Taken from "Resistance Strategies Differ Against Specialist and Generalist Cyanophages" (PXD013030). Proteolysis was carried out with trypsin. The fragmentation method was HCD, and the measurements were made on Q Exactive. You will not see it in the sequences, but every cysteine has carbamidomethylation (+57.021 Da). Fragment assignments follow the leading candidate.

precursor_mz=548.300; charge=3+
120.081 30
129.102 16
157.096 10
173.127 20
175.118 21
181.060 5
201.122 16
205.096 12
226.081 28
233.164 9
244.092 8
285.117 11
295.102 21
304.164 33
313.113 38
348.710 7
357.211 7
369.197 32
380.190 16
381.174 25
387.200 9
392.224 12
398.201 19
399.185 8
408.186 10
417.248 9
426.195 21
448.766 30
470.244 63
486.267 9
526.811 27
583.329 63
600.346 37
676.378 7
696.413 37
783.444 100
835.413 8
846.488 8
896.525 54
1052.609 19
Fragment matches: 175.118 = y1 | 369.197 = y3 | 470.244 = y4 | 583.329 = y5 | 696.413 = y6 | 348.710 = y6²⁺ | 783.444 = y7 | 392.224 = y7²⁺ | 896.525 = y8 | 448.766 = y8²⁺ | 1052.609 = y10 | 526.811 = y10²⁺ | 600.346 = y11²⁺ | 244.092 = b2 | 226.081 = b2-H2O | 313.113 = b3-H2O | 426.195 = b4-H2O | 129.102 = int GV-CO | 157.096 = int GV | 173.127 = int SL-CO | 201.122 = int SL | 205.096 = int FG | 304.164 = int FGV | 357.211 = int GVLS | 417.248 = int LFGV | 120.081 = imm F
First choice: ENSLFGVLSLLTGHR
Assignment confidence: 99%
Close rivals: -
Modified residues: none; Formula: C73H119N21O22; Calculated monoisotopic mass: 1641.8839 Da; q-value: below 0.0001; Observed mass: 1641.878 Da